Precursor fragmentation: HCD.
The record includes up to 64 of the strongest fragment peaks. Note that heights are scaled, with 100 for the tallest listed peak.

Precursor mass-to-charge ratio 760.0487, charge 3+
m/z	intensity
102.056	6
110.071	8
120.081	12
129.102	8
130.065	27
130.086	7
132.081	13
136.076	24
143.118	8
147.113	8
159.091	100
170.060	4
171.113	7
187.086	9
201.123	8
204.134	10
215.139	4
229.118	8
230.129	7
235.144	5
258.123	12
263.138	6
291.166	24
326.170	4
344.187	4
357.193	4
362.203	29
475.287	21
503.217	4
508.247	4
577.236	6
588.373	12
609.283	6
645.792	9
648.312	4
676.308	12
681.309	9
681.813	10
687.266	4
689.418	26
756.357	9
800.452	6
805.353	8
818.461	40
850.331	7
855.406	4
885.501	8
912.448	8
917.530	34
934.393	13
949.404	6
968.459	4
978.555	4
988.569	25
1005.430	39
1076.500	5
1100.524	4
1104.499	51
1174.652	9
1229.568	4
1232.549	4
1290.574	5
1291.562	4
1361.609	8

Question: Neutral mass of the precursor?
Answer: It comes to 2277.124 Da, via (m/z − 1.00728) × 3.

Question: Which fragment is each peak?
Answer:
* 147.113 = y1 +K
* 204.134 = y2 +G
* 291.166 = y3 +S
* 362.203 = y4 +A
* 475.287 = y5 +I
* 588.373 = y6 +L
* 689.418 = y7 +T
* 818.461 = y8 +E
* 917.530 = y9 +V
* 988.569 = y10 +A
* 1174.652 = y11 +W
* 577.236 = b4
* 676.308 = b5 +V
* 805.353 = b6 +E
* 934.393 = b7 +E
* 1005.430 = b8 +A
* 503.217 = b8++
* 1104.499 = b9 +V
* 1290.574 = b10 +W
* 645.792 = b10++
* 1361.609 = b11 +A
* 681.309 = b11++
* 129.102 = y1-H2O
* 130.086 = y1-NH3
* 800.452 = y8-H2O
* 648.312 = a5
* 1076.500 = a9
* 143.118 = internal AV-CO
* 171.113 = internal AV
* 201.123 = internal VE-CO
* 215.139 = internal TL
* 229.118 = internal VE
* 230.129 = internal WA-CO
* 258.123 = internal WA
* 357.193 = internal AVW
* 102.056 = imm. E
* 110.071 = imm. H
* 120.081 = imm. F
* 136.076 = imm. Y
* 159.091 = imm. W
* 681.813 = b11++ M+1

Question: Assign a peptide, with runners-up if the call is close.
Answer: YFEHVEEAVWAVETLIASGK, 99%